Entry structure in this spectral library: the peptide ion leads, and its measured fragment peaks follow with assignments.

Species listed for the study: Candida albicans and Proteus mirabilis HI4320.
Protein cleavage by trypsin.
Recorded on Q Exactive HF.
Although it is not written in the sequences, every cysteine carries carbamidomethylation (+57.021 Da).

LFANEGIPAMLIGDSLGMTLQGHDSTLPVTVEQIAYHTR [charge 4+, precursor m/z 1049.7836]
120.081,"275" Imm-F
129.102,"59"
136.075,"65" Imm-Y
141.102,"213" internal PA-CO
169.062,"50"
169.097,"762" internal PA
169.133,"55" internal PV-CO
172.115,"44"
173.129,"52" internal SL-CO
175.119,"127" y1
186.087,"109" internal AN
197.128,"85" internal PV
199.181,"90"
201.124,"43" internal SL
203.084,"43" internal AM
211.145,"51" internal IP
217.136,"104" internal ML-CO
218.666,"70"
219.112,"39" internal FA
226.080,"45" internal NE-H2O
233.164,"290" a2
244.093,"265" internal NE
245.132,"89" internal ML
254.151,"57"
261.160,"229" b2
276.166,"127" y2
280.165,"125" internal PVT-H2O
282.180,"78" internal IPA
283.104,"65" internal NEG-H2O
284.197,"73" internal LIG
298.103,"48"
298.176,"61" internal PVT
300.137,"999" internal PAM
301.112,"122" internal NEG
301.146,"89"
315.129,"80" internal ANE
316.172,"58"
332.197,"69" b3
332.950,"42"
333.156,"105" internal FAN
355.124,"217"
372.150,"106" internal ANEG
385.228,"395"
399.224,"48" internal LIGD
401.217,"83"
413.222,"952" y3
415.222,"61"
429.209,"41" b4-NH3
440.212,"115"
446.241,"45" b4
457.240,"56"
461.378,"51"
462.194,"57"
468.209,"155"
474.201,"55"
485.237,"48"
498.310,"119"
502.194,"75"
526.304,"187" internal PAMLI
530.266,"103"
553.295,"78"
558.258,"66" b5-NH3
575.279,"95" b5
576.291,"256" y4
581.289,"81"
587.283,"131"
588.279,"67"
598.323,"52"
604.306,"57" a6
609.314,"51" y10²⁺
615.277,"235" b6-NH3
632.304,"95" b6
636.324,"52"
647.325,"363" y5
698.344,"99"
700.361,"110"
710.358,"59"
717.391,"95" a7
728.360,"225" b7-NH3
745.382,"98" b7
760.406,"146" y6
871.446,"53" y7-NH3
888.463,"222" y7
1017.512,"285" y8
1116.567,"96" y9
1117.573,"107" y9 iso1
1217.623,"202" y10
1396.710,"53" y12-NH3
1413.751,"694" y12
1416.792,"58"
1464.214,"55"
1513.669,"49"
1526.867,"70"
1627.844,"63"
1714.891,"83" y15
1830.933,"78" b18
2025.026,"66"
2541.336,"62"
3124.447,"46"
3715.285,"52"
Reliability: high, 99%

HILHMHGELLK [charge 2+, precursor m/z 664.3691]
120.081,"144"
129.102,"390" y1-H2O
130.086,"239" y1-NH3
136.062,"163"
136.076,"386"
138.066,"72"
141.102,"61"
147.092,"82"
147.113,"361" y1
152.056,"267"
157.133,"87"
159.091,"71"
169.097,"61"
175.119,"170"
178.134,"234"
186.125,"57"
195.089,"88" internal HG
199.183,"46"
201.123,"63"
218.671,"68"
219.113,"168"
223.155,"999" a2
248.112,"56"
249.453,"54"
251.151,"497" b2
260.196,"100" y2
267.116,"117"
269.108,"87" internal HM
300.157,"63" internal GEL
324.131,"78" internal HGE
346.224,"336" b3-H2O
392.232,"90"
413.713,"62" b7²⁺
434.160,"81"
437.214,"128" internal HGEL
478.232,"71" b8²⁺
559.345,"128" y5
600.314,"76"
628.342,"65"
696.403,"161" y6
705.315,"99"
791.378,"55"
818.396,"128"
827.444,"71" y7
931.486,"81"
955.464,"81" b8
1077.574,"129" y9
Reliability: high, 99%

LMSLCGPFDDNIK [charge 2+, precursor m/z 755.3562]
120.081,"303" Imm-F
129.103,"285" y1-H2O
130.065,"97"
130.087,"229" y1-NH3
133.043,"190" Imm-C(cam)
136.076,"360"
141.102,"117"
147.113,"315" y1
155.082,"137"
159.092,"145"
169.133,"999"
173.127,"215"
175.119,"416"
183.149,"112"
197.129,"116"
201.125,"183"
216.228,"121"
216.250,"255"
217.137,"676" a2
245.132,"349" b2
274.188,"132"
302.842,"185"
314.154,"290" b3-H2O
332.162,"251" b3
336.489,"104"
359.377,"125"
374.239,"173" y3
434.186,"114"
440.287,"138"
468.269,"113"
489.266,"137" y4
604.291,"178" y5
905.427,"221" y8
906.447,"133"
1301.025,"130"
1407.848,"132"
Reliability: high, 99%